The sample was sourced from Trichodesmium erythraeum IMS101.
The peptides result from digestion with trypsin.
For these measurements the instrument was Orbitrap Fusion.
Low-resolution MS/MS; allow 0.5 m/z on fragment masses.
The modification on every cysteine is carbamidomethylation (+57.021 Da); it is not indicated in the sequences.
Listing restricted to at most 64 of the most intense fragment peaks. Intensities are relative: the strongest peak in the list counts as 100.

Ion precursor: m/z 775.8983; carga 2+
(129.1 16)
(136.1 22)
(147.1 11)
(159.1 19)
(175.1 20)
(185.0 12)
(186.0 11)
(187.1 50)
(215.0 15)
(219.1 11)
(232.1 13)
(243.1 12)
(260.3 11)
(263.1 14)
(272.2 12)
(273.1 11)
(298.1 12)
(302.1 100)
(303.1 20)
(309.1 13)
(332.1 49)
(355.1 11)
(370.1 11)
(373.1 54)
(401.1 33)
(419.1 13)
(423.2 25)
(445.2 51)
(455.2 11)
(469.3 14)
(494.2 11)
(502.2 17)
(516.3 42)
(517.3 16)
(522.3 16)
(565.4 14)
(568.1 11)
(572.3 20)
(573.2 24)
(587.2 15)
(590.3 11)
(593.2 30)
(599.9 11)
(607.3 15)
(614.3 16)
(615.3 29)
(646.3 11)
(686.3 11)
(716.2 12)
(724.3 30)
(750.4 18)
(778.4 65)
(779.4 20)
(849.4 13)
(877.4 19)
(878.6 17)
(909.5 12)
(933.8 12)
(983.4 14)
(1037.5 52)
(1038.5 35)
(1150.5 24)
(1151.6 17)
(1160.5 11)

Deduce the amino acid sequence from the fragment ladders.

A neutral mass of 1549.782 Da follows from the precursor at m/z 775.8983 with charge 2+.

y ions read from the C-terminal end; the starting point is water plus a proton (19.018):
y1 147.1: +128.1 = K/Q
y3 332.1: +185.0 = maybe A + N, or G + K/Q; order not shown
y4 445.2: +113.1 = L/I
y5 516.3: +71.1 = A
y6 615.3: +99.0 = V
y7 778.4: +163.1 = Y
y8 877.4: +99.0 = V
y9 1037.5: +160.1 = C(+57.02)
y10 1150.5: +113.0 = L/I
What remains between the final y ion and the whole peptide (MH+)? 400.3 = a gap, not read here

b ions in order from the N-terminus, measured from a proton (1.007):
b(n) 187.1: +186.1 = maybe W, or A + D, or E + G, or S + V; order not shown
b(n) 302.1: +115.0 = D
b(n) 401.1: +99.0 = V

From these steps alone: <186.1>DVLCVYVAL<185.0>(K/Q). Mass does not tell L from I, so L stands for either.

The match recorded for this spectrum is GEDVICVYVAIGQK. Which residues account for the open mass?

Gap 186.1 -> GE (186.064)
Gap 185.0 -> GQ (185.080)
Total: 1549.781 Da calculated, 1549.782 Da from the precursor.

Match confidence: secure
Peaks accounted for: 129.1 = y1-H2O, 136.1 = immonium Y, 147.1 = y1, 187.1 = b2, 302.1 = b3, 332.1 = y3, 373.1 = a4, 401.1 = b4, 445.2 = y4, 516.3 = y5, 517.3 = y5 iso1, 615.3 = y6, 646.3 = a6, 778.4 = y7, 779.4 = y7 iso1, 877.4 = y8, 1037.5 = y9, 1038.5 = y9 iso1, 1150.5 = y10, 1151.6 = y10 iso1